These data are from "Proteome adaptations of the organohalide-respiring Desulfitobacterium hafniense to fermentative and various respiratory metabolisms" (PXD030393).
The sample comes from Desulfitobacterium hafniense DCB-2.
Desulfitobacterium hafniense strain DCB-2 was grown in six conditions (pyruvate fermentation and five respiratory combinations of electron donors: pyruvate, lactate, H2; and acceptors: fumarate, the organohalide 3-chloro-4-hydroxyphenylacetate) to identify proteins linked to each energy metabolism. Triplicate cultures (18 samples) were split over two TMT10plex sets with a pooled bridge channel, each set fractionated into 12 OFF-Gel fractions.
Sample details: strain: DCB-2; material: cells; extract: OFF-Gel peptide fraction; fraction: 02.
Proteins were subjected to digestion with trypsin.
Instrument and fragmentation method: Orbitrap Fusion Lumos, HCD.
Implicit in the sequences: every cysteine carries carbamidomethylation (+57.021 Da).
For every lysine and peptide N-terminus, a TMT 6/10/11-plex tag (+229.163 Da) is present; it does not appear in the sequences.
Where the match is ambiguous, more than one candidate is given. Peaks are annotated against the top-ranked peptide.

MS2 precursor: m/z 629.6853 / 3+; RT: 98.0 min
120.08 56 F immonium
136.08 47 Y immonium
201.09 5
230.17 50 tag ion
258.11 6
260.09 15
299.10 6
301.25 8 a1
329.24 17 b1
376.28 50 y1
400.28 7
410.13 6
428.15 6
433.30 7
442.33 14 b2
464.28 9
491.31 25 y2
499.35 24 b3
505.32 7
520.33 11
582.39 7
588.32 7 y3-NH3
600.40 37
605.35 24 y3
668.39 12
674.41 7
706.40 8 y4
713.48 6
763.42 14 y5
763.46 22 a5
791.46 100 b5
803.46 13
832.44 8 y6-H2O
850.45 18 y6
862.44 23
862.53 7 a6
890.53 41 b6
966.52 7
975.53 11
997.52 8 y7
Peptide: VLGEYVFSGTNDK
Match confidence: secure
Next best: none
Modified residues: only the fixed ones; Formula: C80[13C]8H137N17[15N]2O26; Matched intensity: 72%; Cleavages seen: 11 of 12; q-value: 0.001; Organism: Desulfitobacterium hafniense; Observed mass: 1886.034 Da